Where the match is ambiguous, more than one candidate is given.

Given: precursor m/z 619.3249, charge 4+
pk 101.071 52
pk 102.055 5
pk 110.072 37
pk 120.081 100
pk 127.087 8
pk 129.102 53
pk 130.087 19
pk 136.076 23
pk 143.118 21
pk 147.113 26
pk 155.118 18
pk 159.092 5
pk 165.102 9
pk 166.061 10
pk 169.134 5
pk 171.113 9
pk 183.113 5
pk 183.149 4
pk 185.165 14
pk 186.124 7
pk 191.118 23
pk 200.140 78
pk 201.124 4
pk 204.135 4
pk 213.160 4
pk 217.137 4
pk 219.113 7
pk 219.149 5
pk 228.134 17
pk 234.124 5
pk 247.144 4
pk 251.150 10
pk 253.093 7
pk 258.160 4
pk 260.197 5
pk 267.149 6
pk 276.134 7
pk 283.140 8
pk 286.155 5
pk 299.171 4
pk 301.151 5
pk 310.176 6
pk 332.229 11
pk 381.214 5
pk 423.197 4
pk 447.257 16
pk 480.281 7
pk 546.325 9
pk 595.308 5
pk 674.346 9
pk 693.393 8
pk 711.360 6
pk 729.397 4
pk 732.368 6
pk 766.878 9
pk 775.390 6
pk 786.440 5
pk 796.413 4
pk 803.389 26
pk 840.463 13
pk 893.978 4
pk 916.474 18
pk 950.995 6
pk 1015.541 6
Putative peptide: (+57.02)-AVAFQNSQTRIIENLHDVAYK
Est. probability: 0.70
Alternative assignments: none in contention
Peak annotations:
101.071: a1+
102.055: immonium E
110.072: immonium H
120.081: immonium F
129.102: y1-H2O+
130.087: y1-NH3+
136.076: immonium Y
143.118: VA-CO internal
147.113: y1+
171.113: VA internal
191.118: AF-CO internal
200.140: a2+
219.113: AF internal
228.134: b2+
251.150: LH internal
253.093: HD internal
276.134: FQ internal
299.171: b3+
310.176: y2+
381.214: y3+
423.197: HDVA internal
480.281: y4+
595.308: y5+
732.368: y6+
893.978: y15++
950.995: y16++

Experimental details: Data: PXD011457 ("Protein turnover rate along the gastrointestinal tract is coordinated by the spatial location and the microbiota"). Organism(s): Mus musculus. Recorded for this sample: fraction: SAX fraction pH 3. The peptides come from proteins digested with trypsin. Fragmentation was carried out by HCD.